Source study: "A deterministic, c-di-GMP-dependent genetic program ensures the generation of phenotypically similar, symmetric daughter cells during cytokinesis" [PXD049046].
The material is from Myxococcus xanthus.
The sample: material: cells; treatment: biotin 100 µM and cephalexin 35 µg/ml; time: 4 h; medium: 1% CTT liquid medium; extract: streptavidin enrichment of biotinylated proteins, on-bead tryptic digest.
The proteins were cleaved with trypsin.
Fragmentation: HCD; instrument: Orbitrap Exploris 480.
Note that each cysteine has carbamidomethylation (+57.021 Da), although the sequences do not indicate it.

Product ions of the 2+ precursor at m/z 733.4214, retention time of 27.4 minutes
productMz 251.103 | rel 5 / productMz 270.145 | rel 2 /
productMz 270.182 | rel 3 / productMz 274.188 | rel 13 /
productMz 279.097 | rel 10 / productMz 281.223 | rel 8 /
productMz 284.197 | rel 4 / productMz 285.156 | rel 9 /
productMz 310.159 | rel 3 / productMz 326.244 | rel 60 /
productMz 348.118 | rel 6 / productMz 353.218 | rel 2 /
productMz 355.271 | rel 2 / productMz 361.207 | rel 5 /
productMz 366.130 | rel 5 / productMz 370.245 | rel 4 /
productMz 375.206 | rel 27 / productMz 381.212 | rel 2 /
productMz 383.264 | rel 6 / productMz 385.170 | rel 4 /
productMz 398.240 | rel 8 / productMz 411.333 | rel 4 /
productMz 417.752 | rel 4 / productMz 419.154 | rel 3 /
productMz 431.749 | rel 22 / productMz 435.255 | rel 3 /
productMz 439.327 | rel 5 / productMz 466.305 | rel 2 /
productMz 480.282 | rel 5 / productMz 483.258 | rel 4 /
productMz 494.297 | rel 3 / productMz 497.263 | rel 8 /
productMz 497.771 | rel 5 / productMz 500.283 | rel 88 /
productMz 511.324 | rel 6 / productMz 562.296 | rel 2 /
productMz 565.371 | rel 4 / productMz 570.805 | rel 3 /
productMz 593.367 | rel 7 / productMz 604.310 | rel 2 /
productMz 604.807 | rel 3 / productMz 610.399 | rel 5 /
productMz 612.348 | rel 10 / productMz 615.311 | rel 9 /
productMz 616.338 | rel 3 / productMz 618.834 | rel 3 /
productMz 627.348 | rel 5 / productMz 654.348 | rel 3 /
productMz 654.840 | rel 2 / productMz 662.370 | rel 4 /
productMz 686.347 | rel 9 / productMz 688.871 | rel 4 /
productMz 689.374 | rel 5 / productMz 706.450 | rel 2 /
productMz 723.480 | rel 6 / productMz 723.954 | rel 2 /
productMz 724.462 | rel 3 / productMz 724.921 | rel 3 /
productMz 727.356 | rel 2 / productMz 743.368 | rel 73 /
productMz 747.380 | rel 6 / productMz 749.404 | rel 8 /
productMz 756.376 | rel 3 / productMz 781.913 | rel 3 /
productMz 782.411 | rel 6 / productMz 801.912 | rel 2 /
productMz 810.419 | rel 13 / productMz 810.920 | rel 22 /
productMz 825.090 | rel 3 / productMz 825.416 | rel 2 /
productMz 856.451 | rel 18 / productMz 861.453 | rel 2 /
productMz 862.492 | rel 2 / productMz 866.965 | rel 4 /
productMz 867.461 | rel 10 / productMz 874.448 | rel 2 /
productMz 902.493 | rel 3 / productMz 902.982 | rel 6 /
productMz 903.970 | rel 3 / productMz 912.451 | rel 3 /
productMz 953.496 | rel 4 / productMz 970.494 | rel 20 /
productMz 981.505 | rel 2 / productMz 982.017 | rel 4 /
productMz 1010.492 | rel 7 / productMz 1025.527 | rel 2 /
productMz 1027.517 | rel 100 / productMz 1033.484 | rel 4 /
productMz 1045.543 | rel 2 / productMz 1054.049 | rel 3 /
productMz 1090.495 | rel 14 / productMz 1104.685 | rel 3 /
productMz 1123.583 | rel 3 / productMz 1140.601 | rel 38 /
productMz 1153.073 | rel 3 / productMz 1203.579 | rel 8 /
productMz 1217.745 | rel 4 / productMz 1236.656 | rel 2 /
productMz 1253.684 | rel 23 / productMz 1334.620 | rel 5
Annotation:
274.19 y2 +VR
500.28 y4 +PE
615.31 y5 +D
686.35 y6 +A
743.37 y7 +G
856.45 y8 +L
970.49 y9 +N
1027.52 y10 +G
1140.60 y11 +I
570.81 y11^2
1253.68 y12 +L
627.35 y12^2
326.24 b3 +VIL
439.33 b4 +I
723.48 b7 +GNL
483.26 y4-NH3
1010.49 y10-NH3
1123.58 y11-NH3
562.30 y11-NH3^2
1236.66 y12-NH3
618.83 y12-NH3^2
593.37 b6-NH3
706.45 b7-NH3
411.33 a4
284.20 int(LIG)
285.16 int(IGN)
398.24 int(LIGN)
Possible peptides:
- VILIGNLGADPEVR 99%
Formula: C65H112N18O20; Calculated monoisotopic mass: 1464.8300 Da; Error: -1.2 ppm; Matched intensity: 59%; Observed mass: 1464.828 Da